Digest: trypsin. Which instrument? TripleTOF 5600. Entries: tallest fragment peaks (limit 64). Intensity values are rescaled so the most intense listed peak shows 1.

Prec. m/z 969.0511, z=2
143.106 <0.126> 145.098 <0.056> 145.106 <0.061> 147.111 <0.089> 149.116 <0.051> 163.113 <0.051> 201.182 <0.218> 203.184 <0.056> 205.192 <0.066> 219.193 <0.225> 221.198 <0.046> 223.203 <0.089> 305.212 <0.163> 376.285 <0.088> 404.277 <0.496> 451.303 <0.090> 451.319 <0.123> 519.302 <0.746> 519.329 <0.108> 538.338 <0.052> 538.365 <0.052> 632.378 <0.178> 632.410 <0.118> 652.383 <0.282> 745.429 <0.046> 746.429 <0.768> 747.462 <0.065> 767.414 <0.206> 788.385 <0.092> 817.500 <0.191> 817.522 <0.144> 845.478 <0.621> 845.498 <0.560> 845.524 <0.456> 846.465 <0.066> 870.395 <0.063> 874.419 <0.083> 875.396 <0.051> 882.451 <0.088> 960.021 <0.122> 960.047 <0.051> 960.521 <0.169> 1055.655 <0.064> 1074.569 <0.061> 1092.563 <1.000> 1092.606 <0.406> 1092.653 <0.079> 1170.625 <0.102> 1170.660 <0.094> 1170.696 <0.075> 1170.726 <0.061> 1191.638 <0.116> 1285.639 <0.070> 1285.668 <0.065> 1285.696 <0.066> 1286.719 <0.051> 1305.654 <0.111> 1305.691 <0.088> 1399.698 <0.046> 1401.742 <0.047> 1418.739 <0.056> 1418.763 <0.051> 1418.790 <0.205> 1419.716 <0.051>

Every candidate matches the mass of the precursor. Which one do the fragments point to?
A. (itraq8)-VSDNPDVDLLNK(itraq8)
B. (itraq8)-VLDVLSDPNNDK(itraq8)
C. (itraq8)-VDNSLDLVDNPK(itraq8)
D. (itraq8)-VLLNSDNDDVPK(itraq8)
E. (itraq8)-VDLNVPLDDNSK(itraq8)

It's E: (itraq8)-VDLNVPLDDNSK(itraq8). b and y ion matches: 3 for A, 4 for B, 5 for C, 3 for D and 15 for E.

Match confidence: very strong
Peak identities:
451.32 y1
538.34 y2
652.38 y3
767.41 y4
882.45 y5
1092.56 y7
1191.64 y8
1305.69 y9
1418.79 y10
404.28 b1
519.30 b2
632.38 b3
746.43 b4
845.50 b5
1055.66 b7
1170.66 b8
1285.70 b9
1074.57 y7-H2O
1401.74 y10-NH3
376.29 a1
817.50 a5
960.05 precursor-H2O(2+)
960.52 precursor-NH3(2+)
305.21 cleaved tag